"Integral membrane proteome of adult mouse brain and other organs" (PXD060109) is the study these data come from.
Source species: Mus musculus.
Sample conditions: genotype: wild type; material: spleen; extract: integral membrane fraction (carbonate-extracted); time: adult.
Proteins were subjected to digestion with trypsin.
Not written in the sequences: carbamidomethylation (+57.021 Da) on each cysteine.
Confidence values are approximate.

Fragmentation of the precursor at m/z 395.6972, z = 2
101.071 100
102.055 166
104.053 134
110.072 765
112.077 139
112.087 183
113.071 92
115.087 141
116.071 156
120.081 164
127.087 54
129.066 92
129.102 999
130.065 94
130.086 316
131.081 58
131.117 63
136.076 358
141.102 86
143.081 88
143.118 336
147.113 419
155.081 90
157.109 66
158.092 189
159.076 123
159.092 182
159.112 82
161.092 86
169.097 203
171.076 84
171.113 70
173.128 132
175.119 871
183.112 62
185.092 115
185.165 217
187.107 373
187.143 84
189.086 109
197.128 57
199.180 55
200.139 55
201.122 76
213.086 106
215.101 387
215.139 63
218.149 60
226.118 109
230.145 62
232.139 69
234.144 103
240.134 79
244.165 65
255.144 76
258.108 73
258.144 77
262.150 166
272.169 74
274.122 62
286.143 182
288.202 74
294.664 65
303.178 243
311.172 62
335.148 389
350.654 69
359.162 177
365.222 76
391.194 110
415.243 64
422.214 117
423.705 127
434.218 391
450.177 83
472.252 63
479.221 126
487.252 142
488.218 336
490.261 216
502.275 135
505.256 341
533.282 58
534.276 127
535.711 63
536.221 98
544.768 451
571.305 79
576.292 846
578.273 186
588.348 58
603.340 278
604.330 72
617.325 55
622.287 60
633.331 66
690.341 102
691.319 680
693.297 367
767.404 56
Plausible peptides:
* VDAAMAGR (0.99)
Modified residues: none; Formula: C31H55N11O11S; Calculated monoisotopic mass: 789.3803 Da; Share of listed intensity explained: 32%; Backbone bonds with an ion: 7 of 7; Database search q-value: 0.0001; Protein: Vitronectin (Vtn, P29788); Protein positions: 345-352; Organism: Mus musculus; Order taken from the database: none
Peak annotations: 104.053 (M immonium) | 112.087 (R-NH3 immonium) | 157.109 (y1-H2O) | 158.092 (y1-NH3) | 175.119 (y1) | 187.107 (a2) | 215.101 (b2) | 232.139 (y2) | 258.108 (int. DAA) | 258.144 (a3) | 274.122 (int. AAM) | 286.143 (b3) | 303.178 (y3) | 434.218 (y4) | 488.218 (b5) | 505.256 (y5) | 576.292 (y6) | 691.319 (y7)